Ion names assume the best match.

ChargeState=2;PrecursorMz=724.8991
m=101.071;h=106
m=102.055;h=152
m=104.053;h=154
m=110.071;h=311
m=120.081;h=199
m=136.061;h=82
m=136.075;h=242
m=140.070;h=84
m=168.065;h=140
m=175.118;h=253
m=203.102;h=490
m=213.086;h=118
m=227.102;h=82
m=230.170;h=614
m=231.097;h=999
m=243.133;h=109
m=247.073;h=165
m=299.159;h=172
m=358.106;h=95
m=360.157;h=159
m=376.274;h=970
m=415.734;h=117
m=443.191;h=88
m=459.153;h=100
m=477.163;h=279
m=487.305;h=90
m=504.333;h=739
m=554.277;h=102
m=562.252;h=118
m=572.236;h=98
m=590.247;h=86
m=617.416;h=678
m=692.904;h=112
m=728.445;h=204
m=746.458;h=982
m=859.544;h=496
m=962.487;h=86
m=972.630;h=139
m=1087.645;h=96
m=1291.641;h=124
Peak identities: 376.274 [y_1 +K[TMT6plex]] | 504.333 [y_2 +Q] | 617.416 [y_3 +L] | 746.458 [y_4 +E] | 859.544 [y_5 +L] | 972.630 [y_6 +L] | 1087.645 [y_7 +D] | 231.097 [b_2 +TE] | 477.163 [b_4 +MD] | 590.247 [b_5 +L] | 487.305 [y_2-NH3] | 728.445 [y_4-H2O] | 213.086 [b_2-H2O] | 459.153 [b_4-H2O] | 572.236 [b_5-H2O] | 203.102 [a_2] | 562.252 [a_5] | 243.133 [internal-LE] | 247.073 [internal-MD] | 360.157 [internal-MDL] | 101.071 [immonium Q] | 102.055 [immonium E] | 104.053 [immonium M] | 230.170 [cleaved tag]
Ranked matches:
1. TEMDLLELQK[TMT6plex] (99%)
PTMs: a TMT 6/10/11-plex tag on K10 | Molecular formula: C60[13C]4H110N13[15N]O21S | Precursor mass error: +2.8 ppm | Intensity explained: 78% | Cleavages seen: 8 of 9 | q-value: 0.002 | Source protein: Signal transducer and activator of transcription (NEMVEDRAFT_v1g241935, A7S084) | Measured neutral mass: 1447.784 Da | Residues whose order the peaks leave open: T1-E2

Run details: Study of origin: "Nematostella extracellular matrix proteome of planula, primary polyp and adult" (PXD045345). The sample analysed here came from Nematostella vectensis. Experimental condition: material: decellularized mesoglea (extracellular matrix). The protease here was trypsin. The measurements were made on Q Exactive.